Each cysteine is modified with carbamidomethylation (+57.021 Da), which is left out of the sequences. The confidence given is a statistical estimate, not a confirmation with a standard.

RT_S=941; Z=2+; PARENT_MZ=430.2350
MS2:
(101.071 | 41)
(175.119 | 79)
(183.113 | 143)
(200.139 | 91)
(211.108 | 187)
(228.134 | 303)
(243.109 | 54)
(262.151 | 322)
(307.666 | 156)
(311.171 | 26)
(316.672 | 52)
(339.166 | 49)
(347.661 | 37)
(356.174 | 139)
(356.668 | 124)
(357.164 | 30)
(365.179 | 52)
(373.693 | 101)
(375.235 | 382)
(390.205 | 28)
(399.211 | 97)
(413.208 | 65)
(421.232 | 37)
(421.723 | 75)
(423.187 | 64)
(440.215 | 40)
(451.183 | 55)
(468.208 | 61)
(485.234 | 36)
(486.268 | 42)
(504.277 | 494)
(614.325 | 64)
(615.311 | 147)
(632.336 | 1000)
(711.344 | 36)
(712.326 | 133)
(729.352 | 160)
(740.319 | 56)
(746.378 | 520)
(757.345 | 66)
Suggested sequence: LNQEISR
How sure: 0.99
Close rivals: none in contention
PTMs: none | Elemental formula: C35H62N12O13 | Precursor error: -0.6 ppm | Share of listed intensity explained: 80% | Bond coverage: 6 of 6 | Neutral mass: 858.455 Da | Order not shown by the fragments: none
Annotation: 101.071 [imm Q], 175.119 [y1], 200.139 [a2], 211.108 [b2-NH3], 228.134 [b2], 243.109 [internal NQ], 262.151 [y2], 307.666 [y5-H2O²⁺], 316.672 [y5²⁺], 339.166 [b3-NH3], 365.179 [y6-NH3²⁺], 373.693 [y6²⁺], 375.235 [y3], 421.232 [p-H2O²⁺], 421.723 [p-NH3²⁺], 468.208 [b4-NH3], 485.234 [b4], 486.268 [y4-H2O], 504.277 [y4], 614.325 [y5-H2O], 615.311 [y5-NH3], 632.336 [y5], 729.352 [y6-NH3], 746.378 [y6]

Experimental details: Sample conditions: run type: standard. The experiment used HCD for fragmentation. The peptides are synthetic standards.